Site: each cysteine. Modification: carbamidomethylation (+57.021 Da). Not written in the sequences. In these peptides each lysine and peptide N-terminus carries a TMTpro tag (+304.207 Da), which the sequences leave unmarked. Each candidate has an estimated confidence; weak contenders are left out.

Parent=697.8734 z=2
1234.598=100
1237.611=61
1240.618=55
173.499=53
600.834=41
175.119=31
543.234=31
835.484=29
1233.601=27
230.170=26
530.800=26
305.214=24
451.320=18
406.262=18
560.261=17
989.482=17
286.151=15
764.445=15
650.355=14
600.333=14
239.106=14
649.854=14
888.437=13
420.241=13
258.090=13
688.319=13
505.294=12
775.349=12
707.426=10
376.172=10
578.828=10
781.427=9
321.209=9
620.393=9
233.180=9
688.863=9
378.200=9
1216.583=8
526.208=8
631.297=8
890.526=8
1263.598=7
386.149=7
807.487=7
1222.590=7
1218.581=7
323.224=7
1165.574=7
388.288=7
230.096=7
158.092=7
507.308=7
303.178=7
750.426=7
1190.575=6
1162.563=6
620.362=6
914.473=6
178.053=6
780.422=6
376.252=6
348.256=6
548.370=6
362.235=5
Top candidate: TTLSGAPCQR - 0.99
PTMs: only the fixed ones
Error: +1.0 ppm
Intensity explained: 30%
Organism: Rattus norvegicus
Observed mass: 1393.732 Da
What each peak is:
1234.598=100 none
1237.611=61 none
1240.618=55 none
173.499=53 none
600.834=41 none
175.119=31 y1
543.234=31 y4-NH3
835.484=29 b6
1233.601=27 none
230.170=26 none
530.800=26 none
305.214=24 intact tag
451.320=18 none
406.262=18 b1
560.261=17 y4
989.482=17 y9
286.151=15 y2-NH3
764.445=15 b5
650.355=14 none
600.333=14 none
239.106=14 none
649.854=14 none
888.437=13 y8
420.241=13 none
258.090=13 none
688.319=13 y6
505.294=12 none
775.349=12 y7
707.426=10 b4
376.172=10 none
578.828=10 none
781.427=9 none
321.209=9 none
620.393=9 b3
233.180=9 none
688.863=9 p-H2O^2
378.200=9 none
1216.583=8 none
526.208=8 none
631.297=8 y5
890.526=8 none
1263.598=7 none
386.149=7 int PCQ
807.487=7 a6
1222.590=7 none
1218.581=7 none
323.224=7 none
1165.574=7 none
388.288=7 none
230.096=7 none
158.092=7 y1-NH3
507.308=7 b2
303.178=7 y2
750.426=7 none
1190.575=6 none
1162.563=6 none
620.362=6 none
914.473=6 none
178.053=6 none
780.422=6 none
376.252=6 none
348.256=6 none
548.370=6 none
362.235=5 none

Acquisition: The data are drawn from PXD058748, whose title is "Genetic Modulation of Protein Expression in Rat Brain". The sample material stems from Rattus norvegicus. The sample: material: whole brain. Proteins were proteolysed with trypsin. The measurements used Orbitrap Fusion as the mass spectrometer and HCD for fragmentation.